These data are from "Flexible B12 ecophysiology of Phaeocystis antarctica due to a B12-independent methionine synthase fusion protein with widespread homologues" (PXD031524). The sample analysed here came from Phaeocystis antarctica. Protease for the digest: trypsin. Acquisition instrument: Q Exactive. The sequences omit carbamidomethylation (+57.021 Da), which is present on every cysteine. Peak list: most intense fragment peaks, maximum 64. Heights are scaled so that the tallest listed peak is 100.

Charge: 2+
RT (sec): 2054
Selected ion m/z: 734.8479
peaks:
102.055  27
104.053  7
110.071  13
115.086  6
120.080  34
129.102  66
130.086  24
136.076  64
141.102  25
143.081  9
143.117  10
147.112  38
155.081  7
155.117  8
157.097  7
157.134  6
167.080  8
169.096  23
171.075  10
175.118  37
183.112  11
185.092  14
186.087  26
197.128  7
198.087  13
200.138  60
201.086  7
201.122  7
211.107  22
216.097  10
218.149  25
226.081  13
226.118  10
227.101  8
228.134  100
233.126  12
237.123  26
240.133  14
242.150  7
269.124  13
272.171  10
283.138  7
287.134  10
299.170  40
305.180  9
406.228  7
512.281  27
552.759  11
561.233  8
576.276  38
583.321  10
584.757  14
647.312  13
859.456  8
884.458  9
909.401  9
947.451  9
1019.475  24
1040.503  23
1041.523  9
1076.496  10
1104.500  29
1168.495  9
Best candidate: ANTYCVIAPNM[Oxidation]AK
Confidence: almost certain, 99%
PTMs: oxidation on M11
Elemental formula: C62H101N17O20S2
Precursor mass error: -2.6 ppm
Matched intensity: 42%
Bond coverage: 9 of 12
Measured neutral mass: 1467.681 Da
Stretches of unproven order: A1-N2, V6-I7, P9-N10
Peak assignments:
m/z 104.053: imm M
m/z 129.102: y1-H2O+
m/z 130.086: y1-NH3+
m/z 136.076: imm Y
m/z 147.112: y1+
m/z 186.087: b2+
m/z 200.138: y2-H2O+
m/z 201.122: y2-NH3+
m/z 218.149: y2+
m/z 269.124: b3-H2O+
m/z 283.138: int(APN)
m/z 287.134: b3+
m/z 512.281: y5-CH4SO+
m/z 576.276: y5+
m/z 583.321: y6-CH4SO+
m/z 647.312: y6+
m/z 859.456: y8+
m/z 1019.475: y9+
m/z 1104.500: b10+